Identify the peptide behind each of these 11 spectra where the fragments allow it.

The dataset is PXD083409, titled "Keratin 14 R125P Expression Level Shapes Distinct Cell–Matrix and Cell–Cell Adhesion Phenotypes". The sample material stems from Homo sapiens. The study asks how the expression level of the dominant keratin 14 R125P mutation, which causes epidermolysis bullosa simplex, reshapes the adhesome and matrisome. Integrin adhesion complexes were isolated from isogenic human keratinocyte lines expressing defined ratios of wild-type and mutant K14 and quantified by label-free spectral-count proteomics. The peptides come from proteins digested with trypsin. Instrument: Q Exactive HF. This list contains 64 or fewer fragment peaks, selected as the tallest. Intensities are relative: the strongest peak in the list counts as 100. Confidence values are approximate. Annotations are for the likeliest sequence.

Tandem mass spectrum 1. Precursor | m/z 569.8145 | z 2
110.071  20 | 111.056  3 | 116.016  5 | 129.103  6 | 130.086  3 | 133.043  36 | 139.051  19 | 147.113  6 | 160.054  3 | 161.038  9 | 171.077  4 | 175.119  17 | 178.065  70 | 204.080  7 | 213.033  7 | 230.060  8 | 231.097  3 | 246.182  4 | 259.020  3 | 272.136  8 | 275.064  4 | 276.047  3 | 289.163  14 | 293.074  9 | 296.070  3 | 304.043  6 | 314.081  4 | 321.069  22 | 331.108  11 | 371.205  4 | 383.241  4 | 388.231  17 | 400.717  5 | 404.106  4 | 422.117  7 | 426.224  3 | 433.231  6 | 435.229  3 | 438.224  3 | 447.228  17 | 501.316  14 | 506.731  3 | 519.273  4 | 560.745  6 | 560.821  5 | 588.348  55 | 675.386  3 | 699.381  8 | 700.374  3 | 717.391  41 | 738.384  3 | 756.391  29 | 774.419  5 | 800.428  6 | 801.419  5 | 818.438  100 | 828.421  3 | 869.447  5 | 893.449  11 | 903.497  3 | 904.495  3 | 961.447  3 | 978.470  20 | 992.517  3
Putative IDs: unidentified

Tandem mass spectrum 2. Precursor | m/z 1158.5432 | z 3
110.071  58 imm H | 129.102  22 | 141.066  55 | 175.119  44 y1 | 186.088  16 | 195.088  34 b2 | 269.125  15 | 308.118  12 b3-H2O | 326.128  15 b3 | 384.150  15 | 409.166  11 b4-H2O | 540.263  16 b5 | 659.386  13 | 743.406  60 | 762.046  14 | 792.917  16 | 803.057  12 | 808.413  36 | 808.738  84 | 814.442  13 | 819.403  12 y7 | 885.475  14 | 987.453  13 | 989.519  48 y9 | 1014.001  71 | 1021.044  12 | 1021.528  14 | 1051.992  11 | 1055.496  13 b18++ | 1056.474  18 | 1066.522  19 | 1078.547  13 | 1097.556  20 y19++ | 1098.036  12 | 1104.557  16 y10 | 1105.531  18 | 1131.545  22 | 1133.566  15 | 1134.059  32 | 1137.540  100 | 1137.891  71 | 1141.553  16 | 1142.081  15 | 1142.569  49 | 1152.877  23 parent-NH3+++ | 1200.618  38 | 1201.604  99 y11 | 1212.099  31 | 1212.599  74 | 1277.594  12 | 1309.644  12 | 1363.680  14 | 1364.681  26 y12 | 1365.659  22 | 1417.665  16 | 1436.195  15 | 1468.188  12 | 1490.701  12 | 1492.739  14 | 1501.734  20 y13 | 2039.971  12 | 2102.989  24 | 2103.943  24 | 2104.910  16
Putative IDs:
- HGMTLTSM[+15.9949]YQNSNIQIHHYPN[+0.9840]GIVTVNC[+57.0215]AR | 0.85

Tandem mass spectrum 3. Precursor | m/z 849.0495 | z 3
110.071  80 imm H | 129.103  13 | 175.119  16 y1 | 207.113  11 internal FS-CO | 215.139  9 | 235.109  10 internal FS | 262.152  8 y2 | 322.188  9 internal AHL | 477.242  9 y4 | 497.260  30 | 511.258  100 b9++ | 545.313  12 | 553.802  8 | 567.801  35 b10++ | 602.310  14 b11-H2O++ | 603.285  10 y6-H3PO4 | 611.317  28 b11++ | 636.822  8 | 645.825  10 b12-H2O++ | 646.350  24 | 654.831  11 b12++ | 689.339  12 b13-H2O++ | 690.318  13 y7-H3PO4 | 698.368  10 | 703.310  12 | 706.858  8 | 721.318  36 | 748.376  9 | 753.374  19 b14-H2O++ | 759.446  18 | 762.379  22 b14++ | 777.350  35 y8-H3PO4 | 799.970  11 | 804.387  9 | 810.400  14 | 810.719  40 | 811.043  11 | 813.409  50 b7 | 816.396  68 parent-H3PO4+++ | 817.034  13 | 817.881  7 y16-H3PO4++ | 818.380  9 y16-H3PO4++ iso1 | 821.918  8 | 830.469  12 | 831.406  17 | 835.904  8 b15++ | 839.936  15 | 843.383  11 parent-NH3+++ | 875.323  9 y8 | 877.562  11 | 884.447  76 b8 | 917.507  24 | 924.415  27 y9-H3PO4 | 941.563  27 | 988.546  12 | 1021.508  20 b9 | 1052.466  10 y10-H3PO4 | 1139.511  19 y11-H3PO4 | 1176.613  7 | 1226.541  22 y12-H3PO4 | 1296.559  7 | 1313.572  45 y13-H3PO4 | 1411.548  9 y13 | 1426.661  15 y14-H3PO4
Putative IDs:
- RLLEGEDAHLSSSQFSSGS[+79.9663]QSSR | 0.85
- RLLEGEDAHLSSSQFSS[+79.9663]GSQSSR | 0.10
- RLLEGEDAHLSSSQFSSGSQS[+79.9663]SR | 0.05
Localization is not certain.

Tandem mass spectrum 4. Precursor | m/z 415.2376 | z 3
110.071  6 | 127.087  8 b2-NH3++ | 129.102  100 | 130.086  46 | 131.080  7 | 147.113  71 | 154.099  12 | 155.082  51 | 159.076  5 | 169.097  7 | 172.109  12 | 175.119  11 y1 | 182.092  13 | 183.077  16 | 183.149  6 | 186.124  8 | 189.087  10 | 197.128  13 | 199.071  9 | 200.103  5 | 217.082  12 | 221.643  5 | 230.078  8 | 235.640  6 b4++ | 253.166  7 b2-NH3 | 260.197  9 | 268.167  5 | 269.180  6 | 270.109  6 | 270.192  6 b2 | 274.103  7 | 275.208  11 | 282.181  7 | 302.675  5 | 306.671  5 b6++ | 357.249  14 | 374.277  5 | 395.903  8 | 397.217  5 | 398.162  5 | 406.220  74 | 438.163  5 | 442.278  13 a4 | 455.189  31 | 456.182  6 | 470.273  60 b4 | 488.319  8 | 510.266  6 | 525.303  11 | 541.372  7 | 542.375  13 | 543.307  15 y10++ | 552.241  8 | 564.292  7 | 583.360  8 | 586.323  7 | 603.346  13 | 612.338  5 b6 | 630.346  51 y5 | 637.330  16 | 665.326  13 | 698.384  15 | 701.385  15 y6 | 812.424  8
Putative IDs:
- RLAEAADLLNR with an M+2 precursor | 0.60

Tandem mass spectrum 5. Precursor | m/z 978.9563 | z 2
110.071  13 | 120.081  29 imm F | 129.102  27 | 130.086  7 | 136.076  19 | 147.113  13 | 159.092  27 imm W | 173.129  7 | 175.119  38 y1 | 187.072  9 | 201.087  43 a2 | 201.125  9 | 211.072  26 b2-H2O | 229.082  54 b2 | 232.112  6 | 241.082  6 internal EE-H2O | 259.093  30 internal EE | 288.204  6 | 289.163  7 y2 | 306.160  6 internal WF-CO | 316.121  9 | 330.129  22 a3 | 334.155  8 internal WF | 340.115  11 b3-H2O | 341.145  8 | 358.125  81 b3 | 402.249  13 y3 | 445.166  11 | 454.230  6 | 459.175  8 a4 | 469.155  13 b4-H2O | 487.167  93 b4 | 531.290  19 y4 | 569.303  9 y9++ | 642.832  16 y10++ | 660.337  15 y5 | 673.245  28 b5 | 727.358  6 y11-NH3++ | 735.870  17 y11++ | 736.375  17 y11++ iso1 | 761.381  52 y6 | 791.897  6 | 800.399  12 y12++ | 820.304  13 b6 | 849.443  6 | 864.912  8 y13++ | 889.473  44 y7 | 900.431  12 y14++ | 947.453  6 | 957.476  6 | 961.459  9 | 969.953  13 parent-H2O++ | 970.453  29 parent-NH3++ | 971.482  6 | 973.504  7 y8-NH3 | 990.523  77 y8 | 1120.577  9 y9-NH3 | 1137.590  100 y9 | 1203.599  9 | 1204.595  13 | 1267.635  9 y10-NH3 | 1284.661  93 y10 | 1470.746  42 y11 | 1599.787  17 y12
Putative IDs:
- [+42.0106]-DAEEWFFTKTEELNR | 0.85

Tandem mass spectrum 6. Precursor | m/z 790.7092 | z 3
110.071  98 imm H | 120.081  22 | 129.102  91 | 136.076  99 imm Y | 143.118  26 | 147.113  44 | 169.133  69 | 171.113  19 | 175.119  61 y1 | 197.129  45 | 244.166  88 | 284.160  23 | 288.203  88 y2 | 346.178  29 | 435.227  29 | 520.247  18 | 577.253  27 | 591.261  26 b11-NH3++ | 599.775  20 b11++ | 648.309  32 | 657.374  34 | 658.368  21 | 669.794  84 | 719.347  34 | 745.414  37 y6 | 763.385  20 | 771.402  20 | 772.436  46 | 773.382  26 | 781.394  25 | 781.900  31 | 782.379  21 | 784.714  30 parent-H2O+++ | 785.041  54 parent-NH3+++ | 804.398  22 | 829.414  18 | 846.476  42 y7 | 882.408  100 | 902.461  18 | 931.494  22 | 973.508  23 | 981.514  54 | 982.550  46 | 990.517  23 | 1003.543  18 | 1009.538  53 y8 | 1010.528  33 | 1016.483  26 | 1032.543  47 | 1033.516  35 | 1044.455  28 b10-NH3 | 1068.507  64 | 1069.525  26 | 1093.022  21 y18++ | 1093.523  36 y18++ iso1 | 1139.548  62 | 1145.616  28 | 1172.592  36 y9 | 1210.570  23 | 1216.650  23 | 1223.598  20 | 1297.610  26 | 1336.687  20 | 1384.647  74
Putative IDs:
- QGP[+15.9949]GPSRDYSHYYTTIQDLR | 0.35

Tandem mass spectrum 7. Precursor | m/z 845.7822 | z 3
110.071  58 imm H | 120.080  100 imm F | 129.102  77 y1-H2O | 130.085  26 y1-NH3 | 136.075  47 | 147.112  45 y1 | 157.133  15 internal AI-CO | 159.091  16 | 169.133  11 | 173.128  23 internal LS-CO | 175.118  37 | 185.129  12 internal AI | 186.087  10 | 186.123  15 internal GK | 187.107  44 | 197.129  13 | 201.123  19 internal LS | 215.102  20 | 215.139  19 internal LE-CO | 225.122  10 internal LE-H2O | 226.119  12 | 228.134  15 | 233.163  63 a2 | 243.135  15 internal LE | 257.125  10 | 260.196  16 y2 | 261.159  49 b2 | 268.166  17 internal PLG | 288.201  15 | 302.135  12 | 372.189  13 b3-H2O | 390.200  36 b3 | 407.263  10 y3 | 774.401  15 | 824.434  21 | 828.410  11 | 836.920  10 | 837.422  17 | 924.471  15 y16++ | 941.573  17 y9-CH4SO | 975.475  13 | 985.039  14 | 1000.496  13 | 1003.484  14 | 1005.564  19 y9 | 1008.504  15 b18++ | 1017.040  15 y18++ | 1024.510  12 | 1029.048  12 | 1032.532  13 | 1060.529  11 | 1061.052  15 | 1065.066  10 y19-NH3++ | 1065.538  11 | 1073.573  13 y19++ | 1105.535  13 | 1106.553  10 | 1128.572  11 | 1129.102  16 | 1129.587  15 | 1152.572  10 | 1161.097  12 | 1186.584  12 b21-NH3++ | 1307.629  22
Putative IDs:
- FLEIGKFDLSQN[+0.9840]HPLGM[+15.9949]AIFLK | 0.60
- FLEIGKFDLSQ[+0.9840]NHPLGM[+15.9949]AIFLK | 0.25
Localization is not certain.

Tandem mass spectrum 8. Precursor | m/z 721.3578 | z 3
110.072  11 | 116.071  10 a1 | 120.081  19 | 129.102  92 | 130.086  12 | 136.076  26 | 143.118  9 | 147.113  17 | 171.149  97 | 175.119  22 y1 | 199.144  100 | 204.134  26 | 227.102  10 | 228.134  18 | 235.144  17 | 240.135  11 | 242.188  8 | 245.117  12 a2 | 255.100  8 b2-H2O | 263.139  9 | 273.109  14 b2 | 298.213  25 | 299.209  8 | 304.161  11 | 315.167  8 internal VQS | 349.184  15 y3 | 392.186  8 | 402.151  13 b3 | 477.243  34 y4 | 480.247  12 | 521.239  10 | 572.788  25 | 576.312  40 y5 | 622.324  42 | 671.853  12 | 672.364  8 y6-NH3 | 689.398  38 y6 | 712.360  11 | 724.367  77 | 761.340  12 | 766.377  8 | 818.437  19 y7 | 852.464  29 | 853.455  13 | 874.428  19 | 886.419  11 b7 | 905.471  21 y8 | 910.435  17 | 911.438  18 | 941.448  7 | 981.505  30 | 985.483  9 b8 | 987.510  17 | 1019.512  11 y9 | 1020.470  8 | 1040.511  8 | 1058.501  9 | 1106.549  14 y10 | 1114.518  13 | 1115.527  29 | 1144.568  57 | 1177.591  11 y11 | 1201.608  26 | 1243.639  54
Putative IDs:
- [+42.0106]-TEELNKEVASNSELVQSSR | 0.90

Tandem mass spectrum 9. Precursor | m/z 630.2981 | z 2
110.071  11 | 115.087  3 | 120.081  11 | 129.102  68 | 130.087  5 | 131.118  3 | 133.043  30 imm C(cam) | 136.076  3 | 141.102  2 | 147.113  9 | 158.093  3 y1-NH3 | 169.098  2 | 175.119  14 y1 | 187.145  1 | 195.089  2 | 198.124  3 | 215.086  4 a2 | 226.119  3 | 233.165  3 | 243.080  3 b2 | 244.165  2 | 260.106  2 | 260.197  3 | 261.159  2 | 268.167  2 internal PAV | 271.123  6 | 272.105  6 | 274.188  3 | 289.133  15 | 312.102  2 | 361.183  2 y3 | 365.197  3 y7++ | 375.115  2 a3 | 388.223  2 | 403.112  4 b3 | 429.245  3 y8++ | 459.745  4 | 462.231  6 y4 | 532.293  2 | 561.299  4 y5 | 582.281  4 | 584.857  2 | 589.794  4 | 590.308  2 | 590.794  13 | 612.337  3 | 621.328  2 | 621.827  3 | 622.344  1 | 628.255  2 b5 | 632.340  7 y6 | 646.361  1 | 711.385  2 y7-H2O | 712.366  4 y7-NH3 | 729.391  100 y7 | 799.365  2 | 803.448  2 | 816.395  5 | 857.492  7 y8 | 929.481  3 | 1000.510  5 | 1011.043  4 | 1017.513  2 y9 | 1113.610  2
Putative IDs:
- C[+39.9949]VC[+57.0215]KPAVTGER | 0.75

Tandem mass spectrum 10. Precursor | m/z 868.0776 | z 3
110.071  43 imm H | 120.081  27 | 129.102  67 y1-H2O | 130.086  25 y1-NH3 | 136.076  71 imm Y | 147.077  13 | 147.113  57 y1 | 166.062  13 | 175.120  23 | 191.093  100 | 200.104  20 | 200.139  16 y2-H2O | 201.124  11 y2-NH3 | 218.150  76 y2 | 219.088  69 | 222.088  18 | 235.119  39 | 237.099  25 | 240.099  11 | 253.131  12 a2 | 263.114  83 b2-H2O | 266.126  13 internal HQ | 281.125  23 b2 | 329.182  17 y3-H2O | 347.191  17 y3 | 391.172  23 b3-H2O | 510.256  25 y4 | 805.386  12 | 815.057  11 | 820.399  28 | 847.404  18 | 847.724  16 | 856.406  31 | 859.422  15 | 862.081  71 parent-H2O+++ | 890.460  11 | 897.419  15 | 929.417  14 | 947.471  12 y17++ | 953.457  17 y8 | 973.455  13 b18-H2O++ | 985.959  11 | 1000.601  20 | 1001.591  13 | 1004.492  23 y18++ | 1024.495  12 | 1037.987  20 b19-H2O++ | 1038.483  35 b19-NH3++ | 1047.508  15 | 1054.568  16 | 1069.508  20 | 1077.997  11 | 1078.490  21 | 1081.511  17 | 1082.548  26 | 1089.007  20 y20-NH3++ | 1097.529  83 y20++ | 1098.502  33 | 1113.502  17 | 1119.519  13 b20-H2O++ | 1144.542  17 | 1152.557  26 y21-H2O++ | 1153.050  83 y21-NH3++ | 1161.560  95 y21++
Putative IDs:
- [+42.0106]-THQGENNGLANSIRDSLNEYEAK | 0.90

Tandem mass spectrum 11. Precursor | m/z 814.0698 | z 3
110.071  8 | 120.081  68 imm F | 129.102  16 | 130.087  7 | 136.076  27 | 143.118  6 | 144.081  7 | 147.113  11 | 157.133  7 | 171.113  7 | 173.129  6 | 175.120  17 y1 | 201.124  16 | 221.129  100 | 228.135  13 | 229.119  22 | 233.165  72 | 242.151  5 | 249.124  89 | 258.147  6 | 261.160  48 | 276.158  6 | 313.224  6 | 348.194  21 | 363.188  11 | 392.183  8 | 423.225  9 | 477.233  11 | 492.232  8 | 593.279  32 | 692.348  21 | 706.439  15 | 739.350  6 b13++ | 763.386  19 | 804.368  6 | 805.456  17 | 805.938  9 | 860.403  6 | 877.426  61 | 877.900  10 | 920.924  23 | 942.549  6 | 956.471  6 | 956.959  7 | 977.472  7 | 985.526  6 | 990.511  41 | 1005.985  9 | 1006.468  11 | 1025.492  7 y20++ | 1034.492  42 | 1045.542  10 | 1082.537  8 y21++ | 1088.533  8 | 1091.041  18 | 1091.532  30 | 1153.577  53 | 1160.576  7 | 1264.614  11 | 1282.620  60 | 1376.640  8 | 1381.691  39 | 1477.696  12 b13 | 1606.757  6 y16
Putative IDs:
- QFNAKMLEMAQANSAGISDAVSR with an M+1 precursor | 0.35
- EIFDHHTEEDIDKSANSVLIK | 0.15
The fragments do not clearly separate these candidates.